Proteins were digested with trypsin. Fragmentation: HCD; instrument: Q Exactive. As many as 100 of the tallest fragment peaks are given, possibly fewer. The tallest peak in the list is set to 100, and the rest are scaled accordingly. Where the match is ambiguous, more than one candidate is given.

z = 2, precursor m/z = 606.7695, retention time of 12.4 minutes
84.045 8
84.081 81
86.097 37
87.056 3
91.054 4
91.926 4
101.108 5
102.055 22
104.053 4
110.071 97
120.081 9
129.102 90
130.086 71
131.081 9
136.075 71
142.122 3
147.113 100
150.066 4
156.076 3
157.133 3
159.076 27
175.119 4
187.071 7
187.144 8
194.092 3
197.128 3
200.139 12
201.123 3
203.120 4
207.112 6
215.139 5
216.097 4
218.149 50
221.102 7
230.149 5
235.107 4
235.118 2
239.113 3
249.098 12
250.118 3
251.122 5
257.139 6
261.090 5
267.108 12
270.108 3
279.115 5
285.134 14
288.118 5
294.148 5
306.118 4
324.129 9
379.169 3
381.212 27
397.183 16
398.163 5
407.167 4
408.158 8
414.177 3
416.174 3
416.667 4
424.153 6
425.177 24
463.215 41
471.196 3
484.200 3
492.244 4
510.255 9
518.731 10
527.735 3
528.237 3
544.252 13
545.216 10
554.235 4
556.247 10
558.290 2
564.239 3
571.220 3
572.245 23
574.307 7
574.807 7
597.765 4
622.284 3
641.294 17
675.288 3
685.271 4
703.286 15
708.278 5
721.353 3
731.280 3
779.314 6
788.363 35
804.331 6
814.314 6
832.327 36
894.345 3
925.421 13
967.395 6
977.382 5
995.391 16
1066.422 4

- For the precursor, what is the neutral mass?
  Evaluating 2 × (m/z − 1.00728) gives 1211.524 Da.

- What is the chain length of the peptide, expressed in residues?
  The peptide has 10 residues.

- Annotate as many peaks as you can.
  147.113	y1
110.071	imm H
129.102	y1-H2O
84.081	imm K-NH3
136.075	imm Y
130.086	y1-NH3
218.149	y2
463.215	y7++
832.327	b7
788.363	y6
381.212	y3
159.076	b2
425.177	b4
572.245	b5
102.055	imm E
641.294	y5
995.391	b8
397.183	a4
703.286	b6
285.134	int(HF)
925.421	y7
544.252	a5
200.139	y2-H2O
249.098	int(EH-H2O)
267.108	int(EH)
545.216	int(EHFM)
518.731	y8-H2O++
556.247	y9++
510.255	y4
131.081	a2
120.081	imm F
324.129	int(GEH)
84.045	imm E-H2O
408.158	int(FME)
187.071	int(GE)
967.395	a8
257.139	int(HF-CO)
207.112	int(YA-CO)
804.331	a7
814.314	b7-H2O
424.153	int(MEY)
261.090	int(ME)
101.108	imm K
977.382	b8-H2O
279.115	int(FM)
251.122	int(FM-CO)
288.118	b3
306.118	int(GEH-H2O)
554.235	b5-H2O
416.667	b7++
104.053	imm M
492.244	y4-H2O
597.765	parent-H2O++
685.271	b6-H2O
1066.422	b9
407.167	b4-H2O
235.107	int(YA)
201.123	y2-NH3
675.288	a6
528.237	y8++ 13C
527.735	y8++
414.177	int(EHF)
239.113	int(EH-CO)
471.196	int(GEHF)
270.108	b3-H2O
416.174	int(HFM)
571.220	int(FMEY)

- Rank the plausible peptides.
  TGEHFMEYAK
Match probability: 99%

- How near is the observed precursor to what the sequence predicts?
  The mass error is -3.0 ppm, as the calculated m/z is 606.7713.

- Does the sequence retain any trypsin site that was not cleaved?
  No.

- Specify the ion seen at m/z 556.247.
  m/z 556.247 is assigned as y9++, that is, the last 9 residues (GEHFMEYAK), charge 2+.